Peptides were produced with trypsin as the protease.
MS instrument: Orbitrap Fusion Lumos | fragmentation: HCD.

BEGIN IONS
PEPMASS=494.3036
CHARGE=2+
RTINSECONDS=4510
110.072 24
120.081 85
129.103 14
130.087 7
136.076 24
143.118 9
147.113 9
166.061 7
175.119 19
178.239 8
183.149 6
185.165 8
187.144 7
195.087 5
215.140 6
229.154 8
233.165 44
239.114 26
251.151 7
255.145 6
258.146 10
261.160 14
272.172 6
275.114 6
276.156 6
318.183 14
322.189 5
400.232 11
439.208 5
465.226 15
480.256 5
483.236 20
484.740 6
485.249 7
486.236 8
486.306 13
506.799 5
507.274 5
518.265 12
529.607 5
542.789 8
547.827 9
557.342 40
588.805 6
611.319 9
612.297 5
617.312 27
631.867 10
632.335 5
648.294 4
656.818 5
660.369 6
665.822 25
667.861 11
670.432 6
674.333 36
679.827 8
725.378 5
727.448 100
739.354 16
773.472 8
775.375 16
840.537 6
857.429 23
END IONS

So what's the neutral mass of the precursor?
That works out to 986.593 Da: (m/z − 1.00728) × 2.

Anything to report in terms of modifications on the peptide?
Negative.

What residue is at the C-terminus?
R (arginine).

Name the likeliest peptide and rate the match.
{"FLGIATLPR": 0.99}

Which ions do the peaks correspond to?
727.448 = y7; 120.081 = imm. F; 233.165 = a2; 557.342 = y5; 175.119 = y1; 261.160 = b2; 318.183 = b3; 486.306 = y4; 670.432 = y6; 840.537 = y8; 272.172 = y2; 255.145 = y2-NH3

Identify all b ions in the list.
b2 and b3.

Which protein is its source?
Stage 0 sporulation protein A homolog (Moth_2113, Q2RGN4), residues 174 to 182; it is shared, with other genes numbering 1.

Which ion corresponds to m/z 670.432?
The ion at m/z 670.432 is y6, corresponding to the last 6 residues (IATLPR), charge 1+.

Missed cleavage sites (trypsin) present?
Zero.